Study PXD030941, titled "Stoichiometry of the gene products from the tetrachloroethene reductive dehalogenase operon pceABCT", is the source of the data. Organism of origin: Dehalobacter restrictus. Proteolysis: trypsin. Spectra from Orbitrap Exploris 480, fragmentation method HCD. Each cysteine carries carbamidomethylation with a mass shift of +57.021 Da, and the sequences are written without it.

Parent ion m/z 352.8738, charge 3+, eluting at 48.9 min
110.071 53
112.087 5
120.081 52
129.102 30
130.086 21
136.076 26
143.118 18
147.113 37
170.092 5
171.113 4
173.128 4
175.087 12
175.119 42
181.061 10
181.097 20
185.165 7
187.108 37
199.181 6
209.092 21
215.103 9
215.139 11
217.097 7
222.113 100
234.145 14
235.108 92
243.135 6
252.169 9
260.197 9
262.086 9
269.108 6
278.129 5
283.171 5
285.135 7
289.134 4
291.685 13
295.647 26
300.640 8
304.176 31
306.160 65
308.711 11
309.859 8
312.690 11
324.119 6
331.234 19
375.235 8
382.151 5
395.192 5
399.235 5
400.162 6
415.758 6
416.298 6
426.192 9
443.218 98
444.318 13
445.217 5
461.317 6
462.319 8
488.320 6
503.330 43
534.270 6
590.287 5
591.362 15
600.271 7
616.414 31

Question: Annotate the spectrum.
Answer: 147.113 y1 +K; 416.298 y3 +LR; 503.330 y4 +S; 252.169 y4 2+; 616.414 y5 +L; 308.711 y5 2+; 415.758 y7 2+ +DV; 309.859 y8 3+ +P; 129.102 y1-H2O; 130.086 y1-NH3; 209.092 b2-H2O; 324.119 b3-H2O; 112.087 Imm-R-NH3

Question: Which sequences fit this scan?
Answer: EPDVLSLRK
Confidence: near certain, 99%
Could also be: none in contention